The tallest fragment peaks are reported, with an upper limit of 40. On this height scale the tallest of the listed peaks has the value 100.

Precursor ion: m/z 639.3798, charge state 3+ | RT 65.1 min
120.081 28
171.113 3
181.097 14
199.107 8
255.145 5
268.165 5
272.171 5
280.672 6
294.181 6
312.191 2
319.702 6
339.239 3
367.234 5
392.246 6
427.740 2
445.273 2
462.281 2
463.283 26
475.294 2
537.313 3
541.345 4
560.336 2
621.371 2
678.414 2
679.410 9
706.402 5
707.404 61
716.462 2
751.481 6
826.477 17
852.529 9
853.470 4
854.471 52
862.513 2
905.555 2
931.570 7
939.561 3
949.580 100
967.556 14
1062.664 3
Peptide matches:
#1 (+304.21)-SAPFFIPTIPGLVPR, 0.99
Modified residues: a TMTpro tag on the N-terminus
Elemental formula: C87[13C]7H147N19[15N]2O21
Monoisotopic mass: 1915.1256 Da
Precursor mass error: -4.2 ppm
Bond coverage: 11 of 14
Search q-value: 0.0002
Species: Homo sapiens
Residues whose order the peaks leave open: G11-V13, P14-R15
Fragment annotation: y2 272.171 | y5 541.345 | y6++ 319.702 | y7 751.481 | y8 852.529 | y9 949.580 | y9++ 475.294 | y10 1062.664 | b1 392.246 | b2 463.283 | b3 560.336 | b4 707.404 | b5 854.471 | b6 967.556 | y2-NH3 255.145 | y6-NH3 621.371 | y9-H2O 931.570 | b2-H2O 445.273 | a4 679.410 | a5 826.477 | a6 939.561 | internal GL 171.113 | internal PT-H2O 181.097 | internal PT 199.107 | internal IPG 268.165 | internal IPT-H2O 294.181 | internal IPT 312.191 | internal PGLV 367.234 | imm F 120.081

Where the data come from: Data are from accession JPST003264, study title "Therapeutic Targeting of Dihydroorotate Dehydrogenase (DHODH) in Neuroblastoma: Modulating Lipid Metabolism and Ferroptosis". Sample source (organism): Homo sapiens. Conditions of this sample: strain: SK-N-BE(2)C; material: cells; medium: DMEM with 10% fetal bovine serum; mixed conditions: Regorafenib vs DMSO vehicle, DHODH shRNA knockdown vs LacZ control; fraction: fraction 7. The peptides result from digestion with trypsin. Instrument: Orbitrap Fusion Lumos, HCD.